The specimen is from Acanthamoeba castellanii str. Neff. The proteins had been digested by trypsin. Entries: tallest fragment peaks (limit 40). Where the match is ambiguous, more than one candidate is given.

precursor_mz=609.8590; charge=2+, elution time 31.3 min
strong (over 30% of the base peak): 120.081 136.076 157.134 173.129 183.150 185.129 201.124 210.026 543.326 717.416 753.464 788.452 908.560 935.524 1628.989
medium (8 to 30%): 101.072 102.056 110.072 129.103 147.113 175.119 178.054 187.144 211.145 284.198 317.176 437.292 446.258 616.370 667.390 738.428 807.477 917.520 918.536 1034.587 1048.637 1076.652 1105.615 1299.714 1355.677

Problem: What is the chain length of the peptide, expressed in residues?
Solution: It has 12 residues.

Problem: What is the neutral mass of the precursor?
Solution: First m/z − 1.00728, then × 2: 1217.703 Da.

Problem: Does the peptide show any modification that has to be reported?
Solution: Negative.

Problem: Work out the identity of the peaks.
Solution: 147.11 = y1; 446.26 = y4; 616.37 = y6; 717.42 = y7; 788.45 = y8; 935.52 = y9; 1034.59 = y10; 1105.62 = y11; 185.13 = b2; 284.20 = b3; 129.10 = y1-H2O; 201.12 = y2-NH3; 917.52 = y9-H2O; 157.13 = a2; 120.08 = F immonium

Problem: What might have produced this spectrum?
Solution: IAVFATGIDLAK
Assignment confidence: very strong, 99%

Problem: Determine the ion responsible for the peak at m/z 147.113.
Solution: The peak at m/z 147.113 is y1: the last residue (K), charge 1+.

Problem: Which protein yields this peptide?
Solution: CCT-theta (ACA1_090030, L8GUN4), residues 235 to 246.